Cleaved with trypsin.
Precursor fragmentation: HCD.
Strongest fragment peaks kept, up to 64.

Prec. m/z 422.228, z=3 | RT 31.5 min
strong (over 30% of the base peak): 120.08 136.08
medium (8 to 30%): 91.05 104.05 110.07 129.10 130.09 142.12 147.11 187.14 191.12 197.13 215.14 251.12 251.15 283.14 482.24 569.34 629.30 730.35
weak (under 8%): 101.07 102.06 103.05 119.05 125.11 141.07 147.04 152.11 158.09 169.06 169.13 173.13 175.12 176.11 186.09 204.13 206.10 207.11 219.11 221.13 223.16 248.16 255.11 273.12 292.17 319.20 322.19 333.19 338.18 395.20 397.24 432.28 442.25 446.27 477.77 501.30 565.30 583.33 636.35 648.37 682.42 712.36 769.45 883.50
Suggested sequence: YFANSIHLATK
ID confidence: firm
Modified residues: none
Monoisotopic mass: 1263.6612 Da
Share of listed intensity explained: 59%
Backbone bonds with an ion: 9 of 10
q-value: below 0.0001
Precursor neutral mass: 1263.662 Da
Fragment ions: imm Y = 136.08, imm F = 120.08, imm H = 110.07, a2 = 283.14, y1-H2O = 129.10, y1 = 147.11, y5 = 569.34, internal FA-CO = 191.12, internal IH = 251.15, y1-NH3 = 130.09, internal AN = 186.09, y4 = 432.28, internal FA = 219.11, y7 = 769.45, y3 = 319.20, y2 = 248.16, y8 = 883.50, internal IH-CO = 223.16, y8²⁺ = 442.25, internal SIH = 338.18, y9²⁺ = 477.77, internal AN-CO = 158.09, internal ANS = 273.12, internal HLA = 322.19, y6 = 682.42, internal ANS-H2O = 255.11
Likely interfering peptide: LTFSYGR/2 at m/z 422.22, with y1 = 175.12, b2 = 215.14, y3 = 395.20, y4 = 482.24, y5 = 629.30, y6 = 730.35